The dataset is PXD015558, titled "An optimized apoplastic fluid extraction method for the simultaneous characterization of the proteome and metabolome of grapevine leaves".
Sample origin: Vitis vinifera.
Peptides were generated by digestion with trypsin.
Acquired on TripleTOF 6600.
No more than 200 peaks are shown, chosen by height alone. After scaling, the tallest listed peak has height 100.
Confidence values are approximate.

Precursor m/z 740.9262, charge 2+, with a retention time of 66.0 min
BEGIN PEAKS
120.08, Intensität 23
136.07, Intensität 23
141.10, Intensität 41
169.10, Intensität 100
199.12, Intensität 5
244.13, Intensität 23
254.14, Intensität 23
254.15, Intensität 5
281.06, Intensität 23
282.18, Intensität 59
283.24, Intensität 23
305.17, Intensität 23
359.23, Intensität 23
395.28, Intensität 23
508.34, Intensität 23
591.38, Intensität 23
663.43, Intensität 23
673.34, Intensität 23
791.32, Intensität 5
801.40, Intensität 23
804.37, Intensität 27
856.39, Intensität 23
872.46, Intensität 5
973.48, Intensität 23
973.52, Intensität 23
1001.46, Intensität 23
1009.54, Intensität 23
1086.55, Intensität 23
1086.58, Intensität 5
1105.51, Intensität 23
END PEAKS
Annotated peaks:
ion	m/z
b2	169.10
b3	282.18
a2	141.10
imm. Y	136.07
int(TAA)	244.13
y3	305.17
b5	508.34
b6-H2O	591.38
y7	801.40
y9	973.48
y8	872.46
y10	1086.58
Candidate: (+26.02)-AALLLTAAVYYASK [85%]
Modifications: an acetaldehyde adduct on the N-terminus
Intensity explained: 51%
Cleavages seen: 7 of 13
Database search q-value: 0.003